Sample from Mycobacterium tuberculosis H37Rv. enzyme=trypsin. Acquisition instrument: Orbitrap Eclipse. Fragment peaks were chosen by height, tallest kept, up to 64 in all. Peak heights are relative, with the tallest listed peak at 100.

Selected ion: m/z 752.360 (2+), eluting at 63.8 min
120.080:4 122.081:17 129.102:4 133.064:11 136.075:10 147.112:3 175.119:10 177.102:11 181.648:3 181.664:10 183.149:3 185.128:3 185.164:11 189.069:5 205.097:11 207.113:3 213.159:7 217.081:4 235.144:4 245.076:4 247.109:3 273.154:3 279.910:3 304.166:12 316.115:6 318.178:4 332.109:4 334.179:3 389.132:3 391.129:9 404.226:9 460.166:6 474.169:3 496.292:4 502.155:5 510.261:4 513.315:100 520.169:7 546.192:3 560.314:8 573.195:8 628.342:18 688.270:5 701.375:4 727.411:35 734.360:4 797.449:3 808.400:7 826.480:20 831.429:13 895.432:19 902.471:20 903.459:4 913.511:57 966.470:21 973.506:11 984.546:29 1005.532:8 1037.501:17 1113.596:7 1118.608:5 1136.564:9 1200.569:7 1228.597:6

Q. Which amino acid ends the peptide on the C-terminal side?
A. R, arginine.

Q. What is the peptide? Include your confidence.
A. MGSDEASVVDPQLR (0.99)

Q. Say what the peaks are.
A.
175.119	y1
189.069	b2
217.081	internal DE-CO
245.076	internal DE
316.115	internal DEA
332.109	internal SDE
389.132	internal GSDE
391.129	b4
496.292	y4-NH3
502.155	b5-H2O
513.315	y4
520.169	b5
573.195	b6-H2O
628.342	y5
727.411	y6
826.480	y7
913.511	y8
984.546	y9
1113.596	y10

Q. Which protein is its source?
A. Uncharacterized GMC-type oxidoreductase Rv1279 (Rv1279, P9WMV5), residues 475 to 488.

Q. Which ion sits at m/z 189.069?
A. m/z 189.069: b2, the first 2 residues (MG), charge 1+.

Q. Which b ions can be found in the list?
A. b2, b4 and b5.